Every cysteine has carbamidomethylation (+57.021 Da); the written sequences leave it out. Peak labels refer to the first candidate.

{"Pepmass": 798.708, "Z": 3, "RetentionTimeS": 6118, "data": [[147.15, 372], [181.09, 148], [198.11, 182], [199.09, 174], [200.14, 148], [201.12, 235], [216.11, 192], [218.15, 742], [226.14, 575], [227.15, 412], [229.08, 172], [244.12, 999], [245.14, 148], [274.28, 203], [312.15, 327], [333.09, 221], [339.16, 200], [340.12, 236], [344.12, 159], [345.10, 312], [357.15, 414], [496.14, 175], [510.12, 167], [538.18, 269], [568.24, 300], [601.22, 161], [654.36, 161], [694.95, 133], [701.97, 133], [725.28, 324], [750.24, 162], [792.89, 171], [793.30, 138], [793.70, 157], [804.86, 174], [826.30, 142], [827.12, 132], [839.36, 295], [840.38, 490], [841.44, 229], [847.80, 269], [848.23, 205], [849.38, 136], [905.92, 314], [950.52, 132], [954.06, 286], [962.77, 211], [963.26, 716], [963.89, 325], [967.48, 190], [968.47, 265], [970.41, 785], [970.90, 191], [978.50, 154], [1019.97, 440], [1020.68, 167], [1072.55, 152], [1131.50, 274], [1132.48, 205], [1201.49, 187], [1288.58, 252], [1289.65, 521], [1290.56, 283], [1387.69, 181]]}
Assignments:
- 147.15: y1+
- 201.12: y2-NH3+
- 216.11: a2+
- 218.15: y2+
- 226.14: b2-H2O+
- 244.12: b2+
- 333.09: y3+
- 339.16: b3-H2O+
- 340.12: b3-NH3+
- 357.15: b3+
- 496.14: y4+
- 568.24: b5-NH3+
- 601.22: y11++
- 654.36: y6+
- 725.28: y7+
- 792.89: precursor-H2O+++
- 804.86: y15++
- 826.30: b8-H2O+ or b15-H2O++
- 839.36: y8+
- 847.80: y16++
- 954.06: y18-H2O++
- 963.26: y18++
- 967.48: y9+
- 1019.97: y19++
- 1201.49: y11+
- 1288.58: y12+
- 1387.69: y13+
First choice: QDILDDSGYVSAYKNAGTYDAK (0.99)
Modifications: none
Elemental formula: C104H156N26O39
Share of listed intensity explained: 50%
Bonds covered: 16 of 21
Protein match: Tubulin polymerization-promoting protein family member 3 (Tppp3, Q9CRB6)
Organism: Mus musculus

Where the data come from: The sample was taken from Mus musculus. Cleaved with trypsin. Fragment masses are of low resolution, good to about 0.5 m/z.